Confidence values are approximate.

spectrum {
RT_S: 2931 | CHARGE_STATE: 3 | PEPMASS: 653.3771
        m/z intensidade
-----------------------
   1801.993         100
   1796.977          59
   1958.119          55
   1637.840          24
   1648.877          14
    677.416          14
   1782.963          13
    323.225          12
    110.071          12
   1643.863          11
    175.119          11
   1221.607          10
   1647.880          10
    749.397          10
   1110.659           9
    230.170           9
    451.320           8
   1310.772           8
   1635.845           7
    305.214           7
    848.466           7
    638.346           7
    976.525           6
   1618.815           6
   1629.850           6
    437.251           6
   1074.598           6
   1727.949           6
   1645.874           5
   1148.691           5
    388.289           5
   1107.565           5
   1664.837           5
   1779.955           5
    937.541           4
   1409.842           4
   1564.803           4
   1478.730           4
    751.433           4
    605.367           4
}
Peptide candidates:
- [TMTpro]-K[TMTpro]NMQVTVLTC[Carbamidomethyl]R - 0.90
Chemical formula: C71[13C]14H150N20[15N]4O23S2; Calculated monoisotopic mass: 1957.1098 Da; Matched intensity: 27%; Bonds covered: 8 of 10; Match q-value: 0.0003; Precursor neutral mass: 1957.109 Da
Annotation: 175.119 -> y1, 749.397 -> y6, 848.466 -> y7, 976.525 -> y8, 1107.565 -> y9, 1221.607 -> y10, 1110.659 -> b4, 605.367 -> b5++, 1310.772 -> b6, 1409.842 -> b7, 1958.119 -> prec, 305.214 -> whole tag

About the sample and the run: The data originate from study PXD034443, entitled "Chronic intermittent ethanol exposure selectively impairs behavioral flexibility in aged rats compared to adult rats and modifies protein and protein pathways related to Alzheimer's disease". Sample: Rattus norvegicus. The sample: material: hippocampus; time: young adult (8 weeks old at start); tmt mix: ethanol gavage and water gavage rats; fraction: 18. Enzyme: trypsin. For these measurements the instrument was Q Exactive HF.